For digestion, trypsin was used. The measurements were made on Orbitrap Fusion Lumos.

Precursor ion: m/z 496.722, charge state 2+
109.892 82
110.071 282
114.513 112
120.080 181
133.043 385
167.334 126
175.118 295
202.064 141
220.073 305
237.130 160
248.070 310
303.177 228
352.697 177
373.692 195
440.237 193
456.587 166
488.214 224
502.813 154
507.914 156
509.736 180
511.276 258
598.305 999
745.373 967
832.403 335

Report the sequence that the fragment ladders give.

The uncharged mass of the precursor at m/z 496.722 (2+) is 991.429 Da.

Starting from water plus a proton (19.018), the y series reads from the C-terminus:
y1 175.118: +156.100 = R
y2 303.177: +128.059 = Q
y3 440.237: +137.060 = H
y4 511.276: +71.039 = A
y5 598.305: +87.029 = S
y6 745.373: +147.068 = F
y7 832.403: +87.030 = S
MH+ exceeds the last y ion by 160.03, corresponding to C(+57.02)

The spectrum matches C[Carbamidomethyl]SFSAHQR, whose calculated mass is 991.429 Da.

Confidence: 0.99
Fragment annotation: 110.071 (H immonium), 120.080 (F immonium), 133.043 (a1), 175.118 (y1), 220.073 (a2), 248.070 (b2), 303.177 (y2), 440.237 (y3), 511.276 (y4), 598.305 (y5), 745.373 (y6), 832.403 (y7)